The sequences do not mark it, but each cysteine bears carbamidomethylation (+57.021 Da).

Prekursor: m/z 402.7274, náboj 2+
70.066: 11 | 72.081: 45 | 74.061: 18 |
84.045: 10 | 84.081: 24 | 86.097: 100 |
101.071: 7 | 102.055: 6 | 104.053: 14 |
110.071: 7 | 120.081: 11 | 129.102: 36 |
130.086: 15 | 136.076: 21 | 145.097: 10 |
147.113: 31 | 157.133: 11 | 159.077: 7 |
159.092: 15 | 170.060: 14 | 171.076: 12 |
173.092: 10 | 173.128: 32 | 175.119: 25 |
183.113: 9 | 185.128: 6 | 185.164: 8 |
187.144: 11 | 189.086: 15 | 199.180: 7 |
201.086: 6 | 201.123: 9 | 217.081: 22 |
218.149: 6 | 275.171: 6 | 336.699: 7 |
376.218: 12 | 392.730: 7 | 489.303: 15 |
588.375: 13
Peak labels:
y1	147.113
y2	218.149
y3	275.171
y4	376.218
y5	489.303
y6	588.375
b2	217.081
y1-H2O	129.102
y1-NH3	130.086
y2-NH3	201.123
a1	74.061
a2	189.086
TG internal	159.077
immonium V	72.081
immonium K-NH3	84.081
immonium L/I	86.097
Leading candidate: TDVLTGAK (99%)
Molecular formula: C34H61N9O13; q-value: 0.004

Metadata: Cleaved with trypsin.